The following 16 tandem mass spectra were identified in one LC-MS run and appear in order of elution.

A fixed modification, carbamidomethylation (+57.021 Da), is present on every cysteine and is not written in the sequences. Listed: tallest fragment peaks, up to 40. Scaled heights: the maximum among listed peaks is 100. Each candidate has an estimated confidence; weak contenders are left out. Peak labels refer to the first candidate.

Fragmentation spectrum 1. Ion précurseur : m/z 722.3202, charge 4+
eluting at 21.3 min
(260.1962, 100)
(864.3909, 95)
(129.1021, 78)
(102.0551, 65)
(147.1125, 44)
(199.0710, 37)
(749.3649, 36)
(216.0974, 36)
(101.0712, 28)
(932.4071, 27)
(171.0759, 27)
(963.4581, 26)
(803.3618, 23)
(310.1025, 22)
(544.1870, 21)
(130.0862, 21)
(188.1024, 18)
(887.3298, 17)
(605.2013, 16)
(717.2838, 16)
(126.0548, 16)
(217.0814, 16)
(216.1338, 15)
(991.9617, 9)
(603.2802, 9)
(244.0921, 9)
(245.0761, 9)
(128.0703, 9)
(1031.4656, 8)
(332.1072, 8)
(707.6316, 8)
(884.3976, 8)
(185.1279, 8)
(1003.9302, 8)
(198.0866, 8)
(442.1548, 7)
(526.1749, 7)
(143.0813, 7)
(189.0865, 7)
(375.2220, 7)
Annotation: 147.1125 = y1; 260.1962 = y2; 375.2220 = y3; 749.3649 = y7; 864.3909 = y8; 963.4581 = y9; 216.0974 = b2; 129.1021 = y1-H2O; 130.0862 = y1-NH3; 198.0866 = b2-H2O; 199.0710 = b2-NH3; 442.1548 = b4-H2O; 544.1870 = b5-NH3; 887.3298 = b8-H2O; 717.2838 = b13-H2O++; 101.0712 = a1; 188.1024 = a2; 171.0759 = internal TS-H2O; 189.0865 = internal TS; 216.1338 = internal SK; 217.0814 = internal SE; 244.0921 = internal NE; 245.0761 = internal ED; 332.1072 = internal SED; 102.0551 = immonium E
Likeliest peptide: QSEDTNTESKESDTKNEVN(+0.98)GTSEDIK (prob. 0.90)
Explained intensity: 80% | Bond coverage: 7 of 25

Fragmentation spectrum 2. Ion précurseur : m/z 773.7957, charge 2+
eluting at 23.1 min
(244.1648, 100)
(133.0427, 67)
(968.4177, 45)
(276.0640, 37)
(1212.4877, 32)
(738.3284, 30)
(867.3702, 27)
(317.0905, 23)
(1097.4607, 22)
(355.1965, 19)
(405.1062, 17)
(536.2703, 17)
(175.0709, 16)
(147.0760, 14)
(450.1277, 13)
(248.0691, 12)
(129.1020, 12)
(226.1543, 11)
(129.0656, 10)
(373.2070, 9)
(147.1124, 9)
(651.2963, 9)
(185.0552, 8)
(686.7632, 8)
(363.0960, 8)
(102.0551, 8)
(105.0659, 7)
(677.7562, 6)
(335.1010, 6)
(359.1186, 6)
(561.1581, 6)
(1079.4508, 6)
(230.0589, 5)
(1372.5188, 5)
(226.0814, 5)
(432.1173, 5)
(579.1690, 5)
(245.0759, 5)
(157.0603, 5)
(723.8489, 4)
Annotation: 147.1124 = y1; 244.1648 = y2; 373.2070 = y3; 536.2703 = y4; 651.2963 = y5; 738.3284 = y6; 867.3702 = y7; 968.4177 = y8; 1097.4607 = y9; 1212.4877 = y10; 1372.5188 = y11; 686.7632 = y11++; 175.0709 = b2; 335.1010 = b3; 450.1277 = b4; 579.1690 = b5; 129.1020 = y1-H2O; 226.1543 = y2-H2O; 355.1965 = y3-H2O; 1079.4508 = y9-H2O; 677.7562 = y11-H2O++; 157.0603 = b2-H2O; 317.0905 = b3-H2O; 432.1173 = b4-H2O; 561.1581 = b5-H2O; 147.0760 = a2; 230.0589 = internal SC-H2O; 245.0759 = internal DE; 248.0691 = internal SC; 276.0640 = internal CD; 363.0960 = internal SCD; 405.1062 = internal CDE; 102.0551 = immonium E; 133.0427 = immonium C(cam)
Likeliest peptide: SSCDETESDYEPK (prob. 0.99)
Explained intensity: 94% | Bond coverage: 11 of 12

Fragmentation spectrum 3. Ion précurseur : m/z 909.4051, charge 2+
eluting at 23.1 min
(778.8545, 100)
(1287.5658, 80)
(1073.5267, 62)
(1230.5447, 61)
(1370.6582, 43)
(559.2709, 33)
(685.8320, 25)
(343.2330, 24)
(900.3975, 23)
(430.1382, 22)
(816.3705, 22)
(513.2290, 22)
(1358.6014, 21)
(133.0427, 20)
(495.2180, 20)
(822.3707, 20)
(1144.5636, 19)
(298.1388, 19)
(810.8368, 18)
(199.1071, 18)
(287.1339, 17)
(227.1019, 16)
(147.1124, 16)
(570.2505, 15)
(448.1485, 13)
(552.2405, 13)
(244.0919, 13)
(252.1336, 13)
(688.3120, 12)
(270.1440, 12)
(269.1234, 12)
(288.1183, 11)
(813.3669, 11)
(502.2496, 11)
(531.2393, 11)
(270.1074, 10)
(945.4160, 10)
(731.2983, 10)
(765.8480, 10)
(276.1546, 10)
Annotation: 147.1124 = y1; 276.1546 = y2; 502.2496 = y4; 559.2709 = y5; 688.3120 = y6; 816.3705 = y8; 945.4160 = y9; 1230.5447 = y12; 1287.5658 = y13; 1358.6014 = y14; 778.8545 = y16++; 822.3707 = y17++; 531.2393 = b6; 813.3669 = y17-H2O++; 244.0919 = b3-H2O; 513.2290 = b6-H2O; 570.2505 = b7-H2O; 900.3975 = prec-H2O++; 199.1071 = internal PT; 227.1019 = internal PE; 252.1336 = internal PTA-H2O; 270.1074 = internal TEG-H2O; 270.1440 = internal PTA; 288.1183 = internal TEG
Likeliest peptide: SSSPTAGPSTEGAEGPEEK (prob. 0.99)
Explained intensity: 62% | Bond coverage: 12 of 18

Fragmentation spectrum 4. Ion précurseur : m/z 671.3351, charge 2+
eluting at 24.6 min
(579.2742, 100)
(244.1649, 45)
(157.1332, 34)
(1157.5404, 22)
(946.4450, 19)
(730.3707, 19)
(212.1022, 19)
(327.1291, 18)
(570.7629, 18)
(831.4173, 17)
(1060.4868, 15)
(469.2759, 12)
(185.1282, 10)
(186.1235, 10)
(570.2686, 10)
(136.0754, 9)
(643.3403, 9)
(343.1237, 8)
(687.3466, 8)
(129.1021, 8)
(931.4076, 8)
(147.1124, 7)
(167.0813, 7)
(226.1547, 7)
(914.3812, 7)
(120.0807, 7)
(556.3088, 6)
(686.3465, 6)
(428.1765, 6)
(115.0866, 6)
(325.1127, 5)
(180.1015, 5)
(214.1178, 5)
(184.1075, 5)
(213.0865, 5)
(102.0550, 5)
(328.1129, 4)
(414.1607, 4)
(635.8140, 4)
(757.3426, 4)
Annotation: 147.1124 = y1; 244.1649 = y2; 469.2759 = y4; 556.3088 = y5; 643.3403 = y6; 730.3707 = y7; 831.4173 = y8; 946.4450 = y9; 1060.4868 = y10; 1157.5404 = y11; 579.2742 = y11++; 635.8140 = y12++; 185.1282 = b2; 129.1021 = y1-H2O; 226.1547 = y2-H2O; 570.2686 = y11-H2O++; 570.7629 = y11-NH3++; 157.1332 = a2; 184.1075 = internal PN-CO; 212.1022 = internal PN; 327.1291 = internal PNN(+0.98); 428.1765 = internal PNN(+0.98)T
Likeliest peptide: ALPNN(+0.98)TSSSPQPK (prob. 0.95)
Explained intensity: 78% | Bond coverage: 11 of 12

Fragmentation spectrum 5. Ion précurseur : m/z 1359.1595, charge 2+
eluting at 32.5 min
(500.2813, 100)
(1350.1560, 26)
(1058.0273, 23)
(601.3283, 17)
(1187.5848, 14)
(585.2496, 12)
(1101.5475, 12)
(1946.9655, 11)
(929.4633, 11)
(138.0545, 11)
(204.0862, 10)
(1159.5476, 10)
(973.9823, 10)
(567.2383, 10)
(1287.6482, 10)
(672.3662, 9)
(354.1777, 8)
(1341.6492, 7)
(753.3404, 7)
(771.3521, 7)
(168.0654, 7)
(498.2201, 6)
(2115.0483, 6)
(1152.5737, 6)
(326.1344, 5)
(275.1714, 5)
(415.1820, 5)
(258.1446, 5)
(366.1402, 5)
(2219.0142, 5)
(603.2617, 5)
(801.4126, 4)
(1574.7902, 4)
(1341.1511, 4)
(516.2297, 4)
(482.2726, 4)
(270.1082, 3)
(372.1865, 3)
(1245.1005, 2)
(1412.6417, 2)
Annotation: 275.1714 = y2; 500.2813 = y5; 601.3283 = y6; 672.3662 = y7; 801.4126 = y8; 929.4633 = y10; 1159.5476 = y12; 1287.6482 = y13; 1574.7902 = y16; 1946.9655 = y20; 973.9823 = y20++; 2115.0483 = y22; 1058.0273 = y22++; 1101.5475 = y23++; 1187.5848 = y25++; 1245.1005 = y26++; 415.1820 = b4; 516.2297 = b5; 603.2617 = b6; 771.3521 = b8; 258.1446 = y2-NH3; 326.1344 = b3-H2O; 498.2201 = b5-H2O; 585.2496 = b6-H2O; 753.3404 = b8-H2O; 1412.6417 = b15-H2O; 1350.1560 = prec-H2O++; 354.1777 = internal PGAQ
Likeliest peptide: EVDATSPAPSTSSTVKTEGAEATPGAQK (prob. 0.99)
Explained intensity: 82% | Bond coverage: 15 of 27

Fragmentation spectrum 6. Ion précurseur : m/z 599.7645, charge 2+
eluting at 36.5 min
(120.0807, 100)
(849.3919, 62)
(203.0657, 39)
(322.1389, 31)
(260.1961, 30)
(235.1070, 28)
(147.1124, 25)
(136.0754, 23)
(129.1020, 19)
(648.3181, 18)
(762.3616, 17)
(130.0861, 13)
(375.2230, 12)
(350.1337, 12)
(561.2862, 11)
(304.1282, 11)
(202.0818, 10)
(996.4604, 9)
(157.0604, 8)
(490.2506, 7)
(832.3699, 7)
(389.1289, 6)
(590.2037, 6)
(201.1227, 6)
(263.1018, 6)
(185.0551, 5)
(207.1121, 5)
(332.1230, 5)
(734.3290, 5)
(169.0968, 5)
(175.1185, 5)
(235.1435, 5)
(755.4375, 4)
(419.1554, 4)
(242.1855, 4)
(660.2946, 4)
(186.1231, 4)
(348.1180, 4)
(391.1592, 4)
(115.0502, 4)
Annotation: 147.1124 = y1; 260.1961 = y2; 375.2230 = y3; 490.2506 = y4; 561.2862 = y5; 648.3181 = y6; 762.3616 = y7; 849.3919 = y8; 996.4604 = y9; 203.0657 = b2; 350.1337 = b3; 129.1020 = y1-H2O; 130.0861 = y1-NH3; 242.1855 = y2-H2O; 832.3699 = y8-NH3; 185.0551 = b2-H2O; 332.1230 = b3-H2O; 419.1554 = b4-H2O; 322.1389 = a3; 202.0818 = internal SN; 207.1121 = internal FS-CO; 235.1070 = internal FS; 263.1018 = internal N(+0.98)F; 389.1289 = internal SADD; 120.0807 = immonium F
Likeliest peptide: SN(+0.98)FSNSADDIK (prob. 0.99)
Explained intensity: 84% | Bond coverage: 9 of 10

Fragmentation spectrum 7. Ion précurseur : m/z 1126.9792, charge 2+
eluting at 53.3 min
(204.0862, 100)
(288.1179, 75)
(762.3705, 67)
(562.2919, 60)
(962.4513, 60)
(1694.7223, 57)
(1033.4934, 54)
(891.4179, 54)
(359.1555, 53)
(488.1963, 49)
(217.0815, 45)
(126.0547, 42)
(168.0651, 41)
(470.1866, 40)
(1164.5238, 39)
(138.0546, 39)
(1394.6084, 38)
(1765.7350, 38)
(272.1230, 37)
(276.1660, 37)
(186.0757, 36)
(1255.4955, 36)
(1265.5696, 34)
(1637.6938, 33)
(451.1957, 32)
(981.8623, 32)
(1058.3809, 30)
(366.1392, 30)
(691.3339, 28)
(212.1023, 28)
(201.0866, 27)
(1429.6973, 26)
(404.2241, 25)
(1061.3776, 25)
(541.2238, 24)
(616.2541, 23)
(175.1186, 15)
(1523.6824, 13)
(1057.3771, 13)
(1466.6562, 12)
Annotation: 175.1186 = y1; 276.1660 = y2; 404.2241 = y3; 562.2919 = y5; 691.3339 = y6; 762.3705 = y7; 891.4179 = y8; 962.4513 = y9; 1033.4934 = y10; 1164.5238 = y11; 1265.5696 = y12; 1394.6084 = y13; 1637.6938 = y16; 1694.7223 = y17; 217.0815 = b2; 288.1179 = b3; 359.1555 = b4; 488.1963 = b5; 616.2541 = b7; 470.1866 = b5-H2O; 541.2238 = b6-H2O; 201.0866 = internal EA; 272.1230 = internal EAA
Likeliest peptide: SEAAEAGN(+0.98)GAETMAAEAESAQTR (prob. 0.99)
Explained intensity: 63% | Bond coverage: 18 of 22

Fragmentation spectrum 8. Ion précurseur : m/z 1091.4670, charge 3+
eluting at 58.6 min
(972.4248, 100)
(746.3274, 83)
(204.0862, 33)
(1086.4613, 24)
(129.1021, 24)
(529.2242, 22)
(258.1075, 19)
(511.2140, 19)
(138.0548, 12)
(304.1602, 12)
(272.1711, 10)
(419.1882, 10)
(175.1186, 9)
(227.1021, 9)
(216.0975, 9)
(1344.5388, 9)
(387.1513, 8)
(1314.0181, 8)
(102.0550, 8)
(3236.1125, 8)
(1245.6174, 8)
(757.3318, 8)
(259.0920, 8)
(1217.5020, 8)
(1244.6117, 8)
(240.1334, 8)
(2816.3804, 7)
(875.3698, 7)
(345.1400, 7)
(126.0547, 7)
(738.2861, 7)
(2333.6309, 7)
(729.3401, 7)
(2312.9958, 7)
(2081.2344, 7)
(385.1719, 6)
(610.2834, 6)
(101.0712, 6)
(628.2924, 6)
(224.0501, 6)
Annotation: 175.1186 = y1; 304.1602 = y2; 419.1882 = y3; 746.3274 = y6; 875.3698 = y7; 972.4248 = y8; 1086.4613 = y9; 1344.5388 = y11; 387.1513 = b4; 529.2242 = b6; 628.2924 = b7; 757.3318 = b8; 1314.0181 = y23-NH3++; 511.2140 = b6-H2O; 610.2834 = b7-H2O; 102.0550 = a1; 729.3401 = a8; 216.0975 = internal SQ; 227.1021 = internal PE; 258.1075 = internal QE; 259.0920 = internal EE; 345.1400 = internal SQE; 101.0712 = immonium Q
Likeliest peptide: EGEAAAVEGPCPSQESLSQEENPEPTEDER via the M+1 peak (prob. 0.90)
Explained intensity: 70% | Bond coverage: 12 of 29

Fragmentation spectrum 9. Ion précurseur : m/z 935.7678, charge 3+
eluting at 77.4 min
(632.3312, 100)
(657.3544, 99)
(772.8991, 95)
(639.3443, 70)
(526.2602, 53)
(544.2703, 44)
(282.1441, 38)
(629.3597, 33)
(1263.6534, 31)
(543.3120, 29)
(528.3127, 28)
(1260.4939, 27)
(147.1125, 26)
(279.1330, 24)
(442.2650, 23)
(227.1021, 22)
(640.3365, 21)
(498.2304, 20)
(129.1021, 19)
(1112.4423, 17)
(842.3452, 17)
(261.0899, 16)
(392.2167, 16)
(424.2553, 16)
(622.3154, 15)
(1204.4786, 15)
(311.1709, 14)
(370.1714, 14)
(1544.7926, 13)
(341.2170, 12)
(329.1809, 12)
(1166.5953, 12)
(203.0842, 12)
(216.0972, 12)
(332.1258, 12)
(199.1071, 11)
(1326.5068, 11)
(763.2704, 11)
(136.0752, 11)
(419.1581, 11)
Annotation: 147.1125 = y1; 528.3127 = y5; 1166.5953 = y11; 1263.6534 = y12; 632.3312 = y12++; 1544.7926 = y15; 772.8991 = y15++; 203.0842 = b2; 332.1258 = b3; 419.1581 = b4; 763.2704 = b7; 1260.4939 = b12; 129.1021 = y1-H2O; 282.1441 = internal PPS; 370.1714 = internal PSGQ; 498.2304 = internal PSGQQ
Likeliest peptide: MAESPCSPSGQQPPSPPSPDELPANVK via the M+1 peak (prob. 0.90)
Explained intensity: 43% | Bond coverage: 9 of 26

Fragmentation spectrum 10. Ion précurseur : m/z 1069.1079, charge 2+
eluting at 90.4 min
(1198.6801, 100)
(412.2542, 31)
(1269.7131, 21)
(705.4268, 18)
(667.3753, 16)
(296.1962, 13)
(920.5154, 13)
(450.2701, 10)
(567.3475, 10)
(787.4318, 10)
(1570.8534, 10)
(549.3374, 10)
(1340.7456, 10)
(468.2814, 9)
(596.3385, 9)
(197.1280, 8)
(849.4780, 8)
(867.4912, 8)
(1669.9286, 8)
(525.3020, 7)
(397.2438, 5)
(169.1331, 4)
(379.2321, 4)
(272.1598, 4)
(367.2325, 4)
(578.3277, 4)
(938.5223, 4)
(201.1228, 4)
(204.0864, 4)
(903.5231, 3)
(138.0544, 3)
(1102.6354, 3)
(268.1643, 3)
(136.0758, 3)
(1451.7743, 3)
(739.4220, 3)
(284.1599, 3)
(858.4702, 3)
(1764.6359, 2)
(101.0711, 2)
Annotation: 412.2542 = y4; 705.4268 = y7; 903.5231 = y9; 1198.6801 = y12; 1269.7131 = y13; 1340.7456 = y14; 201.1228 = b2; 272.1598 = b3; 468.2814 = b5; 567.3475 = b6; 867.4912 = b9; 938.5223 = b10; 1451.7743 = y15-NH3; 450.2701 = b5-H2O; 549.3374 = b6-H2O; 849.4780 = b9-H2O; 920.5154 = b10-H2O; 169.1331 = internal PV-CO; 197.1280 = internal PV; 268.1643 = internal VAP; 296.1962 = internal PVV; 367.2325 = internal VAPV; 397.2438 = internal PVVT; 525.3020 = internal PVVTQ; 596.3385 = internal PVVTQA; 101.0711 = immonium Q
Likeliest peptide: TVAPVVTQAAPPTPTPPVPPAK via the M+1 peak (prob. 0.90)
Explained intensity: 81% | Bond coverage: 10 of 21

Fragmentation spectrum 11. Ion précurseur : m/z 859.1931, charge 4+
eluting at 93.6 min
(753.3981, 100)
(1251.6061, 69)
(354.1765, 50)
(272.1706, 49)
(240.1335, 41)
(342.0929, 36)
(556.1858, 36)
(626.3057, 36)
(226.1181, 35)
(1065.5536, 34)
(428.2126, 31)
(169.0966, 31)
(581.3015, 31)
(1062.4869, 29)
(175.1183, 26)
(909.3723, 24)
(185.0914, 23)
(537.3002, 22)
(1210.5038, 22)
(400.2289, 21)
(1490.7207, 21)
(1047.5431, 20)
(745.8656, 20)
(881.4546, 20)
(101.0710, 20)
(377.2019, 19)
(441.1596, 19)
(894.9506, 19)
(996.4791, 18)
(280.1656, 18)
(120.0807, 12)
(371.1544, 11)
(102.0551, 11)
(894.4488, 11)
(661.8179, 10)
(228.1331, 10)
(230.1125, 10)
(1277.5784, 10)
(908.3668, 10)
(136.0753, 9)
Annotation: 175.1183 = y1; 272.1706 = y2; 400.2289 = y3; 753.3981 = y6; 377.2019 = y6++; 881.4546 = y7; 996.4791 = y8; 1251.6061 = y11; 626.3057 = y11++; 661.8179 = y12++; 1490.7207 = y14; 745.8656 = y14++; 894.4488 = y17++; 230.1125 = b2; 428.2126 = b4; 1065.5536 = b10; 1047.5431 = b10-H2O; 101.0710 = a1; 169.0966 = internal PA; 185.0914 = internal PS; 226.1181 = internal PQ; 228.1331 = internal QV; 240.1335 = internal PAA; 354.1765 = internal PQQ; 371.1544 = internal PSAD; 537.3002 = internal PSLPAA; 581.3015 = internal PQQVQ; 894.9506 = y17++ iso1
Likeliest peptide: QTPTPPTTQLPQQVQPSLPAAPSADQPQQQPR via the M+1 peak (prob. 0.90)
Explained intensity: 77% | Bond coverage: 13 of 31

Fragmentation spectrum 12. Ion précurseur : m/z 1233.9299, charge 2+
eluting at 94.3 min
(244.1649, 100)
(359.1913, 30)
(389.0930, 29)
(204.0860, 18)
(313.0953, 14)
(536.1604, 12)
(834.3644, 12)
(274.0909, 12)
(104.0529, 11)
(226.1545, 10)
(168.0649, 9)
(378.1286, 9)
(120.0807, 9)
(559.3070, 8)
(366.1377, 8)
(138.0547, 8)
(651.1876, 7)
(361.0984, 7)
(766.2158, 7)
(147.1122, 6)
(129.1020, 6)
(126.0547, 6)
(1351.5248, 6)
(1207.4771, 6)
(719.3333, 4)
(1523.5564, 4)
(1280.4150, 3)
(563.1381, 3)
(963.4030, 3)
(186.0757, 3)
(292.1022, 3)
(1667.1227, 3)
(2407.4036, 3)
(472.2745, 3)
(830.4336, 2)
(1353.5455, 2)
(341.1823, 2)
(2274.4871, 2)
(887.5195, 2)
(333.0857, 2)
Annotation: 147.1122 = y1; 244.1649 = y2; 359.1913 = y3; 472.2745 = y4; 559.3070 = y5; 719.3333 = y6; 834.3644 = y7; 963.4030 = y8; 1207.4771 = y10; 1351.5248 = y12; 129.1020 = y1-H2O; 226.1545 = y2-H2O; 341.1823 = y3-H2O; 389.0930 = b3-NH3; 536.1604 = b4-NH3; 651.1876 = b5-NH3; 766.2158 = b6-NH3; 378.1286 = a3; 333.0857 = internal DCG; 104.0529 = immonium M; 120.0807 = immonium F
Likeliest peptide: CNMFDDCGDGSDEEDCSIDPK via the M+1 peak (prob. 0.90)
Explained intensity: 71% | Bond coverage: 10 of 20

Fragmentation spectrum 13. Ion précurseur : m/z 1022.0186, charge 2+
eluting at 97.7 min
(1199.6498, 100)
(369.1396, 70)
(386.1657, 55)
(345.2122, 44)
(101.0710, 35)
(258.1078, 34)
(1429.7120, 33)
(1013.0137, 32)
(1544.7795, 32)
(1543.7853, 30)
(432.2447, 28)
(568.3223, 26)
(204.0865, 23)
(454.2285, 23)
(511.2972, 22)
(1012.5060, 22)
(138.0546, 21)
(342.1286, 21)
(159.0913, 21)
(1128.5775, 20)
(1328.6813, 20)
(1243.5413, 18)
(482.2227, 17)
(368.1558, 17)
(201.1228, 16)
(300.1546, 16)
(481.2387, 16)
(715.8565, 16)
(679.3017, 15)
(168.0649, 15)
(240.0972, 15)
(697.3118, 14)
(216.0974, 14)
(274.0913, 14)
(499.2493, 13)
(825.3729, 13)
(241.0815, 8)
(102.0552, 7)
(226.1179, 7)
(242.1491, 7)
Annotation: 345.2122 = y3; 432.2447 = y4; 1199.6498 = y11; 1328.6813 = y12; 1543.7853 = y14; 258.1078 = b2; 386.1657 = b3; 499.2493 = b4; 240.0972 = b2-H2O; 241.0815 = b2-NH3; 368.1558 = b3-H2O; 369.1396 = b3-NH3; 481.2387 = b4-H2O; 482.2227 = b4-NH3; 697.3118 = b6-NH3; 825.3729 = b7-H2O; 101.0710 = a1; 1012.5060 = prec-H2O++; 201.1228 = internal TV; 216.0974 = internal NT; 242.1491 = internal QI; 102.0552 = immonium E; 1013.0137 = prec-H2O++ iso1; 1544.7795 = y14 iso1
Likeliest peptide: QEQINTEPLEDTVLSPTK via the M+1 peak (prob. 0.90)
Explained intensity: 68% | Bond coverage: 7 of 17

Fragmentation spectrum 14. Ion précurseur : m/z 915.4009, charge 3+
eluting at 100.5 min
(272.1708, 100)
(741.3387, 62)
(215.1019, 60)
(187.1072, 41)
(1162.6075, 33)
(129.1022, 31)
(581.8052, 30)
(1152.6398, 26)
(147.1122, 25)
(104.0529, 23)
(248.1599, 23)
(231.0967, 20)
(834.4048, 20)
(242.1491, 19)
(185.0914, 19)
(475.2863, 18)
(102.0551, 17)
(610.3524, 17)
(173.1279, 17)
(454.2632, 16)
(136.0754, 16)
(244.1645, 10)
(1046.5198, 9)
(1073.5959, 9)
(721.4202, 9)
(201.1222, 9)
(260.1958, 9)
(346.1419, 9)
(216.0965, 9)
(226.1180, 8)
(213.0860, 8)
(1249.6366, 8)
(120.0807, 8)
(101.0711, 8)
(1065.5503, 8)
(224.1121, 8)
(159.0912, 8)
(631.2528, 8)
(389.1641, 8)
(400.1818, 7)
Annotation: 147.1122 = y1; 248.1599 = y2; 475.2863 = y4; 721.4202 = y6; 1065.5503 = y9; 1162.6075 = y10; 581.8052 = y10++; 1249.6366 = y11; 215.1019 = b2; 346.1419 = b3; 129.1022 = y1-H2O; 187.1072 = a2; 400.1818 = internal SPSQ; 101.0711 = immonium Q; 102.0551 = immonium E; 104.0529 = immonium M; 120.0807 = immonium F
Likeliest peptide: DVMSDETNNEETESPSQEFVNITK via the M+1 peak (prob. 0.90)
Explained intensity: 45% | Bond coverage: 9 of 23

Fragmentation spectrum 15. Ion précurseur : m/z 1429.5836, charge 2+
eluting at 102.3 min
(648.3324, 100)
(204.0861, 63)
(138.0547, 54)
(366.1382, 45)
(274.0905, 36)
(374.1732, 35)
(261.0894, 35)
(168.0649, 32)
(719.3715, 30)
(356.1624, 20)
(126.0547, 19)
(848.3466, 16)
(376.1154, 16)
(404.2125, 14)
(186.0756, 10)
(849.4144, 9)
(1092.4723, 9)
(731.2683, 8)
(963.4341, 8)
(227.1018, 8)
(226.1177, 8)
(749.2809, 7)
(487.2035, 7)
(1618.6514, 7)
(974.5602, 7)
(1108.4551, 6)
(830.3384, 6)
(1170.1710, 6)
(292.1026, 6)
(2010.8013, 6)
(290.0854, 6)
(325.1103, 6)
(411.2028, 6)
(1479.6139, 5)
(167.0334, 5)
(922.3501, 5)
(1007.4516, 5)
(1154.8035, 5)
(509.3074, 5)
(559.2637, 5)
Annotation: 404.2125 = y3; 648.3324 = y5; 719.3715 = y6; 963.4341 = y8; 1092.4723 = y9; 261.0894 = b2; 374.1732 = b3; 749.2809 = b6; 848.3466 = b7; 356.1624 = b3-H2O; 487.2035 = b4-H2O; 731.2683 = b6-H2O; 830.3384 = b7-H2O; 376.1154 = internal MED
Likeliest peptide: EMLMEDVGSEEEQEEEDEAPFQEK via the M+1 peak (prob. 0.85)
Explained intensity: 45% | Bond coverage: 9 of 23

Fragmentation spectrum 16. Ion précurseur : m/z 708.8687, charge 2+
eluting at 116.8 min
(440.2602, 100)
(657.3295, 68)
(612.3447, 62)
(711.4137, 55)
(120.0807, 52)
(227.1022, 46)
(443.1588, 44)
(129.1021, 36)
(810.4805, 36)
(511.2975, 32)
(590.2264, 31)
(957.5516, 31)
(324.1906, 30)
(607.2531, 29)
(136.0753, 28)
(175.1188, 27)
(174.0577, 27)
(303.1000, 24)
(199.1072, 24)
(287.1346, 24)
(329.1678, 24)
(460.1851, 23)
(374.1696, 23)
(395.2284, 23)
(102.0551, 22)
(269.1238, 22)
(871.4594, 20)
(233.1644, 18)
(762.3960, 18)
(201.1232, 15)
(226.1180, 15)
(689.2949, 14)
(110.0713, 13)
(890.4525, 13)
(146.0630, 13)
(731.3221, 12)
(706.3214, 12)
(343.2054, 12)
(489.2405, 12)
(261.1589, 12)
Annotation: 175.1188 = y1; 343.2054 = y3; 440.2602 = y4; 511.2975 = y5; 612.3447 = y6; 711.4137 = y7; 810.4805 = y8; 957.5516 = y9; 489.2405 = b8++; 102.0551 = immonium E; 120.0807 = immonium F
Likeliest peptide: (+43.01)-MERFVVTAPPAR (prob. 0.90)
Explained intensity: 39% | Bond coverage: 8 of 11

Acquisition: Source organism: Homo sapiens. Sample conditions: method: strong cation exchange fractionation; extract: strong cation exchange peptide fraction; fraction: SCX fraction 2. Digestion of the proteins employed trypsin. Fragmentation method: HCD.